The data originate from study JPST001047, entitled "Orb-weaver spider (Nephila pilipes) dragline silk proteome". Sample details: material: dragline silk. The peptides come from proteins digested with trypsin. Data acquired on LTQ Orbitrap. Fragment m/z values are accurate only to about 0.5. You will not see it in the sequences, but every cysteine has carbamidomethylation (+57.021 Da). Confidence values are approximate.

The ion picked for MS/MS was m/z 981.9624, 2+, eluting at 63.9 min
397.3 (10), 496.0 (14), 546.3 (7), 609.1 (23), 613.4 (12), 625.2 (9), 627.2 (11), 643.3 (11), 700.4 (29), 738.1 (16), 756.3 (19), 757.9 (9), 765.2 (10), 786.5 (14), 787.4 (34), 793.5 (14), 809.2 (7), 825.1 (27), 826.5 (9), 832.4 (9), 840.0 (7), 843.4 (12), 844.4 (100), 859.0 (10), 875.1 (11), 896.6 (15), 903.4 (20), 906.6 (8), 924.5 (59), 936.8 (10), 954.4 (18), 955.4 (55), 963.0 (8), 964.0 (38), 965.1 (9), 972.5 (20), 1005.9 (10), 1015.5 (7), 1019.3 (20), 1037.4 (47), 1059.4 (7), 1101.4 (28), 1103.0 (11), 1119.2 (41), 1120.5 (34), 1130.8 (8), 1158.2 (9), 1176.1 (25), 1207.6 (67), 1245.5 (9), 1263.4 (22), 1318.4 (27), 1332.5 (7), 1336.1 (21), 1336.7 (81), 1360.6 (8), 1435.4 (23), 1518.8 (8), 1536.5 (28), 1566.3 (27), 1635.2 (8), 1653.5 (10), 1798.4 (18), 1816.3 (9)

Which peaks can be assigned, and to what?
397.3 = y_3 +SYK | 613.4 = y_5 +DT | 700.4 = y_6 +S | 787.4 = y_7 +S | 844.4 = y_8 +G | 1207.6 = y_11 +SFE | 1336.7 = y_12 +E | 1435.4 = y_13 +V | 1536.5 = y_14 +T | 627.2 = b_6 | 756.3 = b_7 +E | 843.4 = b_8 +S | 1119.2 = b_10 +FE | 1263.4 = b_12 +GS | 1653.5 = b_16 | 1318.4 = y_12-H2O | 1518.8 = y_14-H2O | 609.1 = b_6-H2O | 738.1 = b_7-H2O | 972.5 = b_9-H2O | 1101.4 = b_10-H2O | 1245.5 = b_12-H2O | 1332.5 = b_13-H2O

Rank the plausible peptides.
LAEITVESFEGSSDTSYK - 99%

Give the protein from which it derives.
Pyriform spidroin 1A variant 1 (PySp1A1, A0A8X6UPQ1), residues 87 to 104.

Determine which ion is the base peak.
Peak m/z 844.4 -> y_8: the last 8 residues (GSSDTSYK), charge 1+.

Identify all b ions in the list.
b6, b7, b8, b10, b12 and b16.

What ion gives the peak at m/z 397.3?
m/z: 397.3 | Ion: y_3 | Description: the last 3 residues (SYK), charge 1+